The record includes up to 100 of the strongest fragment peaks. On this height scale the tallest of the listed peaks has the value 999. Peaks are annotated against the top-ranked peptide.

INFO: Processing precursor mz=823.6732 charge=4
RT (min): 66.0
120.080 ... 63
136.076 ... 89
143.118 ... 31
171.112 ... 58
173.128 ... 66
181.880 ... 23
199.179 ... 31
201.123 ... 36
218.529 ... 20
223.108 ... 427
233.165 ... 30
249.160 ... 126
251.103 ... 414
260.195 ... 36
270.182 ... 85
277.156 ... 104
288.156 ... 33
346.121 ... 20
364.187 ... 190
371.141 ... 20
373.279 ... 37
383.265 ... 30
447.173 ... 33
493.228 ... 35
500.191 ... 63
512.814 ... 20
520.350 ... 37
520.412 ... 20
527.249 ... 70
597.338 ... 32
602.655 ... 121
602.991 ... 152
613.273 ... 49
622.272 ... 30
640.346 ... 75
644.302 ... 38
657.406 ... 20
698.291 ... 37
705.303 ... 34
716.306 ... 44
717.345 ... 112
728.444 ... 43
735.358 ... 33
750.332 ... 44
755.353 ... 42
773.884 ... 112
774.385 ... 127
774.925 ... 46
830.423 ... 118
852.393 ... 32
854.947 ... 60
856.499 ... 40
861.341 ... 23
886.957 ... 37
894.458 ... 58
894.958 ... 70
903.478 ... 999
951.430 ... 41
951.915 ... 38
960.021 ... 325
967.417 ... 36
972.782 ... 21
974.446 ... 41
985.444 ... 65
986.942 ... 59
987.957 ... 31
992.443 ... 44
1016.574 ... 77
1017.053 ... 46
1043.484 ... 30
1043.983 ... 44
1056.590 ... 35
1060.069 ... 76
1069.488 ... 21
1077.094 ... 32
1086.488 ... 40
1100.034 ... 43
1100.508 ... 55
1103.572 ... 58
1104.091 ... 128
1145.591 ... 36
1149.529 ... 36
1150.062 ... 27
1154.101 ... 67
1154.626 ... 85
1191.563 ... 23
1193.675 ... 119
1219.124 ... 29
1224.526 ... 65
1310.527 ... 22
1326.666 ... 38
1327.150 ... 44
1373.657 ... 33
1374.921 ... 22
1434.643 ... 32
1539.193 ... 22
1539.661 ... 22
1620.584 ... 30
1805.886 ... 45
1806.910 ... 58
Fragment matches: y15(2+) (903.478); a2 (223.108); b2 (251.103); y16(2+) (960.021); b3 (364.187); y15(3+)+i (602.991); int(YI-CO) (249.160); y15(3+) (602.655); y10 (1193.675); int(YI) (277.156); imm Y (136.076); y17(2+) (1016.574); y18(2+) (1060.069); b5 (640.346); b4 (527.249); y15-NH3(2+) (894.958); y20(2+) (1154.101); int(SI-CO) (173.128); b8 (985.444); int(PC(+57.02)NQ) (500.191); imm F (120.080); y14(2+) (854.947); y15-H2O(2+) (894.458); y19(2+) (1103.572); int(PC(+57.02)NQI) (613.273); y13(2+) (774.925); int(PC(+57.02)NQIH) (750.332); y6 (728.444); b6 (755.353); b9 (1086.488); y7 (856.499); y23(2+) (1326.666); y3 (373.279); y4 (520.350); y2 (260.195); int(SI) (201.123); y20-NH3(2+) (1145.591); int(YLDT) (493.228); b12 (1373.657); int(SSI) (288.156); int(DTET) (447.173); y10(2+) (597.338); int(DTE) (346.121); y5 (657.406)
Candidate sequences:
#1 SYIYLDTETSSILPC(+57.02)NQIHTVQAHFILK - confident, 99%
Chemical formula: C149H231N37O45S; Monoisotopic mass: 3290.6645 Da; Precursor error: -0.3 ppm; Explained intensity: 66%; Precursor neutral mass: 3290.664 Da; Order not fixed by the main ion series: S1-Y2, T7-E8, N16-I18, H19-V21, L27-K28

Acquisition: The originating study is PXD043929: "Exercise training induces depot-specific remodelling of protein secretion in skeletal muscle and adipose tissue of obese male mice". The sample was prepared from Mus musculus. Digestion of the proteins employed trypsin.